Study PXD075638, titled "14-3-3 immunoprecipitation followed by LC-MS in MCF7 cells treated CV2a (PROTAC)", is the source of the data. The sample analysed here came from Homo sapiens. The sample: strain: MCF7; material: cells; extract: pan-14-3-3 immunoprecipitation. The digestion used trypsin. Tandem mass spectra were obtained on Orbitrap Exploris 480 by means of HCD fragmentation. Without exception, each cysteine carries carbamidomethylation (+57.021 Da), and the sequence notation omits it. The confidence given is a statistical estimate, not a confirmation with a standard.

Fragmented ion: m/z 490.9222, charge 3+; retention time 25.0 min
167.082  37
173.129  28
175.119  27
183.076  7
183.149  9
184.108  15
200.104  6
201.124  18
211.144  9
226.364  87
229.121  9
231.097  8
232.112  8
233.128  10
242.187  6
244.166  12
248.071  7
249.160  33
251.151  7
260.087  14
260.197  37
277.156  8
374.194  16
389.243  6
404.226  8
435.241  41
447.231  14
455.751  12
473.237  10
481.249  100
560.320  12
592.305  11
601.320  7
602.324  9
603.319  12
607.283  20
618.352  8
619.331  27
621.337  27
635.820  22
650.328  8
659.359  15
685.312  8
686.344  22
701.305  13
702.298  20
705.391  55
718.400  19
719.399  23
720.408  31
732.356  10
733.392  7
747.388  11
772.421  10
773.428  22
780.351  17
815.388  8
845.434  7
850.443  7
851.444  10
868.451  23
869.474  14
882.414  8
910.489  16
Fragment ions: 175.119 y1 +R, 447.231 y4 +SGQ, 560.320 y5 +L, 773.428 y7 +NV, 910.489 y8 +H, 455.751 y8++, 592.305 y10++ +CI, 635.820 y11++ +S, 686.344 y12++ +T, 201.124 b2 +VT, 173.129 a2
Proposed sequence: VTSCIHNVLSGQR
Confidence: 0.99
Could also be: none
Mods: only the fixed ones | Elemental formula: C60H103N21O20S | Mass error: +2.6 ppm | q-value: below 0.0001 | Protein match: Oxysterol-binding protein-related protein 7 (OSBPL7, Q9BZF2) | Taxon: Homo sapiens | Stretches of unproven order: C4-I5, N7-V8, S10-Q12